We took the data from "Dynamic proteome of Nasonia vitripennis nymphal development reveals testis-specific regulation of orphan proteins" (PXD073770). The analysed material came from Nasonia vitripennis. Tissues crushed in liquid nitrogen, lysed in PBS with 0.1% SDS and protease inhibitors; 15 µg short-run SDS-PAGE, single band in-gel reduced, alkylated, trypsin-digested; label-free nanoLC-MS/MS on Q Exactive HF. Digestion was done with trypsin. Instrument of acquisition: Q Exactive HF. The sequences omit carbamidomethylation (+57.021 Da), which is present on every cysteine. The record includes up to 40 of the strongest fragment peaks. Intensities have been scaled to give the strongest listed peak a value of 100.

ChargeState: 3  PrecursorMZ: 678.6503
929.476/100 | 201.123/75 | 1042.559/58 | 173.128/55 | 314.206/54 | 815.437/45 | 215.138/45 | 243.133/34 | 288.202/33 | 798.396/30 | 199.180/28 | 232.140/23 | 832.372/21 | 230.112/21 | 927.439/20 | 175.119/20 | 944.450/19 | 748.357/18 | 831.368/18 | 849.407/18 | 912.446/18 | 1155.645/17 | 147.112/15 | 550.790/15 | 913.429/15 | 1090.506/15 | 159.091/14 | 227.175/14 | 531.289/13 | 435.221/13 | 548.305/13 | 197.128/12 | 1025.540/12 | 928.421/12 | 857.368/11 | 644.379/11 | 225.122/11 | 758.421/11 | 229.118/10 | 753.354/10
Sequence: GDLDKACALYESYINSSK, 90%
PTMs: only the fixed ones
Molecular formula: C87H136N22O32S
Precursor mass error: -5.9 ppm
Bond coverage: 8 of 17
Peak annotations: {"798.396": "y7", "927.439": "y8", "944.450": "b9", "831.368": "b8", "147.112": "y1", "1090.506": "y9", "435.221": "y4", "548.305": "y5", "753.354": "y13^2+"}
Apparently also in the isolation window: SLLLNGNLQDLR (2+, m/z 678.39): y1 175.119, b2 201.123, y2 288.202, b3 314.206, y4 531.289, y6 758.421, y7 815.437, y8 929.476, y9 1042.559, y10 1155.645